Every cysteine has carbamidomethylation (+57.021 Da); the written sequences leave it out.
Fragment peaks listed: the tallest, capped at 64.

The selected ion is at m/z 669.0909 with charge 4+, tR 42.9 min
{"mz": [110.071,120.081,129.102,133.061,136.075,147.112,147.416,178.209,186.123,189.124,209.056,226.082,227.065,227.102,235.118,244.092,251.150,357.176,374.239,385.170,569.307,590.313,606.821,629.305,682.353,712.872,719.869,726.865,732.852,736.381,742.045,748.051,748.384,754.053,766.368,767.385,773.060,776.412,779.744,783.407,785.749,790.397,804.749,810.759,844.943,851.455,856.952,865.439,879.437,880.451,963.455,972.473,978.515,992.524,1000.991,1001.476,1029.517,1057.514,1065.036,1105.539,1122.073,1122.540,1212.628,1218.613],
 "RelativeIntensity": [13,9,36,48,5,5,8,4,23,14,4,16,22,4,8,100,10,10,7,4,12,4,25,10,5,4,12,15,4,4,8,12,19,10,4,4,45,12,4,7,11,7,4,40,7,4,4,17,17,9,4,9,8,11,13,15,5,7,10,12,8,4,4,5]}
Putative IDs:
1. DQLGSSFHLHLPEPHIFQSEGKIG - 99%
Calculated mass: 2672.3347 Da
Explained intensity: 54%
Bond coverage: 12 of 23
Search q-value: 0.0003
Precursor neutral mass: 2672.334 Da
Peptide ends: one end was not made by the enzyme
Stretches of unproven order: D1-Q2, S5-L9, P12-E13, P14-H15, F17-Q18, S19-E20, G21-K22, I23-G24
Interpreted peaks:
- b2, 244.09
- y21 3+, 773.06
- y22 3+, 810.76
- y11 2+, 606.82
- internal GK, 186.12
- b2-NH3, 227.07
- y8, 865.44
- b2-H2O, 226.08
- y2, 189.12
- imm(H), 110.07
- y14 2+, 776.41
- y13 2+, 719.87
- y20 3+, 754.05
- internal HL, 251.15
- b3, 357.18
- imm(F), 120.08
- y9, 978.52
- internal PH, 235.12
- y20-NH3 2+, 1122.07
- y4, 374.24
- y15 2+, 844.94
- internal PE, 227.10
- b10, 1122.54
- y11, 1212.63
- y6, 590.31

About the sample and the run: Experimental condition: run type: standard; material: synthetic tryptic peptide pool. Instrument: Orbitrap Fusion ETD; fragmentation: HCD. The sample consists of synthetic peptides.